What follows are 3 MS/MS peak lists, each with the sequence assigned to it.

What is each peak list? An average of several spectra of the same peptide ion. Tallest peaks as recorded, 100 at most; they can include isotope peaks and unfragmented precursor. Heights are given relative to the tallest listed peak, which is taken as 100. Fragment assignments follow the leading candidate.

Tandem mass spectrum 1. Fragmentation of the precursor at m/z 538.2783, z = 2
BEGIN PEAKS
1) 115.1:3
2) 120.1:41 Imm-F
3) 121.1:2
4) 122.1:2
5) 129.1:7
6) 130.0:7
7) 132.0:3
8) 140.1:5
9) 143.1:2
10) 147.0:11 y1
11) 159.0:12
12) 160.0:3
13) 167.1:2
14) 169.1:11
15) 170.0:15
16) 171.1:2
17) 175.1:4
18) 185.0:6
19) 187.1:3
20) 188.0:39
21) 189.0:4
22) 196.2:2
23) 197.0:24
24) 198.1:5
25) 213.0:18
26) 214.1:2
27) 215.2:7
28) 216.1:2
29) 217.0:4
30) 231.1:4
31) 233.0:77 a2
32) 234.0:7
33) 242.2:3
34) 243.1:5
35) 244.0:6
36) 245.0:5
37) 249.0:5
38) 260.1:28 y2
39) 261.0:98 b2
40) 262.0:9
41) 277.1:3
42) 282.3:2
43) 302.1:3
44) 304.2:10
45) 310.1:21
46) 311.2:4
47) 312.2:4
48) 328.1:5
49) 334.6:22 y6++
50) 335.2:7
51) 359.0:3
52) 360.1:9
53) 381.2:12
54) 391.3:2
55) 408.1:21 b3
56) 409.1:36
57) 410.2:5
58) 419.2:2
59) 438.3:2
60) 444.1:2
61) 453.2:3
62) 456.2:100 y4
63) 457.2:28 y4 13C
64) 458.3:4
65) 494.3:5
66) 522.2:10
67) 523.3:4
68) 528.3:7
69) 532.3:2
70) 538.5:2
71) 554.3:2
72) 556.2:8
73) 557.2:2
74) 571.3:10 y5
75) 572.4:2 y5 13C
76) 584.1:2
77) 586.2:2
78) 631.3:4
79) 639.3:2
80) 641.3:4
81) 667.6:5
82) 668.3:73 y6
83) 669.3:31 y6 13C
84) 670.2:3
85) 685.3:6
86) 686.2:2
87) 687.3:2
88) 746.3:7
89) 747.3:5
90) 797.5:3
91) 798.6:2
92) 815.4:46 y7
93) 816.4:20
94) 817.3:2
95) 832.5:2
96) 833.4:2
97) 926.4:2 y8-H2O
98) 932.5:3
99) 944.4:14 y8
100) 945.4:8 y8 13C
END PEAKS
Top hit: MEFPDPVIK
Match confidence: confident, 99%

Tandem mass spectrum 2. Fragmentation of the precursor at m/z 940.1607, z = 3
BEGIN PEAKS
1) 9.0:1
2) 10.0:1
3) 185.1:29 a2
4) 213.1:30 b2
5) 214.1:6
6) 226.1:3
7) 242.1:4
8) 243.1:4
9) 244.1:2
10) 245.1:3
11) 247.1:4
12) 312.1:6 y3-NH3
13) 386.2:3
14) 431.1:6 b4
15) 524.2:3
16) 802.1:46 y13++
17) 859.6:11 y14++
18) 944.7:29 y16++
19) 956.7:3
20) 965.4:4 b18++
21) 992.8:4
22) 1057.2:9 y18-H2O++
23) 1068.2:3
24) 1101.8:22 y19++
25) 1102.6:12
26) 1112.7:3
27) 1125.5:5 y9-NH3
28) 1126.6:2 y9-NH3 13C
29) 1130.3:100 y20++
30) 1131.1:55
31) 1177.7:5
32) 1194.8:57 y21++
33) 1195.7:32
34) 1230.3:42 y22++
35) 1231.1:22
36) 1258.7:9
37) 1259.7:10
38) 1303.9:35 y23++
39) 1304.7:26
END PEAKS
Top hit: LVFAEGAENGLDFTIVRPFNWIGPR
Match confidence: fairly confident, 90%

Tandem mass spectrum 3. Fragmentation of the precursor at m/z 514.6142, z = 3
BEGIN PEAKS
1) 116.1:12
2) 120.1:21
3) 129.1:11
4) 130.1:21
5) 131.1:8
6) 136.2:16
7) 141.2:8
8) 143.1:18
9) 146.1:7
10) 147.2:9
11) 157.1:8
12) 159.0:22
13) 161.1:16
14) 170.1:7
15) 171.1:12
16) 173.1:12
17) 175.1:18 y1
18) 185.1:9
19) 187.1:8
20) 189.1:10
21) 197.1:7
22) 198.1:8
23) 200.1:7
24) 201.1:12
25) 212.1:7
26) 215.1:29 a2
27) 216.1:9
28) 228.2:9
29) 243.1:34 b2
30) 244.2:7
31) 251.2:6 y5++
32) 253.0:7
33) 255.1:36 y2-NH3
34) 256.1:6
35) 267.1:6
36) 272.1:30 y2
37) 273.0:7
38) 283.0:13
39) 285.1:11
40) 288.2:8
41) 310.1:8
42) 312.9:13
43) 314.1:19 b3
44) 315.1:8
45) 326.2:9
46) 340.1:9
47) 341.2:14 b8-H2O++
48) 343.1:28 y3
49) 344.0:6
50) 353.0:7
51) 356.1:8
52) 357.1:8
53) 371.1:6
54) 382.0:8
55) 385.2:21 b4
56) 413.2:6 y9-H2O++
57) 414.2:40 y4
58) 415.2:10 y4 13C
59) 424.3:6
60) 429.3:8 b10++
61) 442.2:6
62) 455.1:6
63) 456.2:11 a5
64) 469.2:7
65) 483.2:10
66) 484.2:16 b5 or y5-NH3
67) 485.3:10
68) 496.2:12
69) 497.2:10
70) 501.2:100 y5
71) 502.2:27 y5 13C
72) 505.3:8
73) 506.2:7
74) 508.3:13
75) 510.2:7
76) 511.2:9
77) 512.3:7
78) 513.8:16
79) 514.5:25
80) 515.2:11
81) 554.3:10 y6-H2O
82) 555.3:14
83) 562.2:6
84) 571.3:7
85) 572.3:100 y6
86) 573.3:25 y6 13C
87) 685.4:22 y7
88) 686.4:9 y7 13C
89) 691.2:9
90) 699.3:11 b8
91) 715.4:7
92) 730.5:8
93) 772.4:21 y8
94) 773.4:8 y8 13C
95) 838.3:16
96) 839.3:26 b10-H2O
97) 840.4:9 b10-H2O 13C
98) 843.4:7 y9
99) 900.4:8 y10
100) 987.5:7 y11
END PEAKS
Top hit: LEAAVASGASLASAAPR
Match confidence: confident, 99%

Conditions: This sample is of Zea mays origin. Ions fragmented via HCD. MS2 resolution: low (0.5 m/z tolerance).